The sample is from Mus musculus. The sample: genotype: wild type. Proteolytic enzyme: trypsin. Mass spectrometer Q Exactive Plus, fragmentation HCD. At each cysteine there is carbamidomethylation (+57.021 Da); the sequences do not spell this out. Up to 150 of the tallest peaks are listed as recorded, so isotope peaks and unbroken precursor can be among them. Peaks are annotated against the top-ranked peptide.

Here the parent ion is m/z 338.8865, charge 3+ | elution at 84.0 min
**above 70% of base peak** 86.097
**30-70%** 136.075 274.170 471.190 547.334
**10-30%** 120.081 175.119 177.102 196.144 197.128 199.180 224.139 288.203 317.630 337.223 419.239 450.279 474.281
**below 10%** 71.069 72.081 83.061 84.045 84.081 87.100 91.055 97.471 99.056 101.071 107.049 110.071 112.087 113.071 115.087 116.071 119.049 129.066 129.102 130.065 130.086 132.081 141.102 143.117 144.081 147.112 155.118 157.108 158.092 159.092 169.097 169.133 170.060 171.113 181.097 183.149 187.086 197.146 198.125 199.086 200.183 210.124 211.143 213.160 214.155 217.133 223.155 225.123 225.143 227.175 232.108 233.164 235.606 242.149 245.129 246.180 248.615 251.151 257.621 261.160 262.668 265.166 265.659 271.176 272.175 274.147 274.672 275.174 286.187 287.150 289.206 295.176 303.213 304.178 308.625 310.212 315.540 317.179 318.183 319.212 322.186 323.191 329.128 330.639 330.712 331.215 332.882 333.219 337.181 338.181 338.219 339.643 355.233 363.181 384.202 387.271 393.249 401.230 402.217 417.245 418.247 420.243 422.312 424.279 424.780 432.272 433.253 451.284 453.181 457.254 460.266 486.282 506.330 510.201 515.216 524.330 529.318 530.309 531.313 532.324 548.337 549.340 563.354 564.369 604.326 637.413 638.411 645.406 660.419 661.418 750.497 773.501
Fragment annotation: 84.045 is Imm-Q-NH3; 84.081 is Imm-K-NH3; 86.097 is Imm-L/I; 87.100 is Imm-L/I isotope; 101.071 is a1; 112.087 is Imm-R-NH3; 120.081 is Imm-F; 129.102 is y1-H2O; 130.086 is y1-NH3; 147.112 is y1; 183.149 is LP-CO internal; 199.180 is IL-CO internal; 200.183 is IL-CO internal isotope; 211.143 is LP internal; 214.155 is a2; 217.133 is y3-NH3++; 224.139 is b2-H2O; 225.123 is b2-NH3; 225.143 is b2-H2O isotope; 227.175 is IL internal; 242.149 is b2; 245.129 is PF internal; 265.659 is y4-NH3++; 274.170 is y4++; 274.672 is y4++ isotope; 275.174 is y4++ 2nd isotope; 286.187 is y2-NH3; 303.213 is y2; 304.178 is FR internal; 330.712 is y5++; 331.215 is y5++ isotope; 332.882 is precursor-H2O+++; 333.219 is precursor-H2O+++ isotope; 337.223 is b3-H2O; 355.233 is b3; 401.230 is PFR internal; 432.272 is y3-H2O; 433.253 is y3-NH3; 450.279 is y3; 451.284 is y3 isotope; 530.309 is y4-NH3; 531.313 is y4-NH3 isotope; 547.334 is y4; 548.337 is y4 isotope; 549.340 is y4 2nd isotope; 660.419 is y5; 661.418 is y5 isotope; 773.501 is y6
Interpretation: QILLPFRK
Confidence in the match: 99%
Formula: C49H83N13O10
Monoisotopic mass: 1013.6386 Da
Backbone bonds with an ion: 6 of 7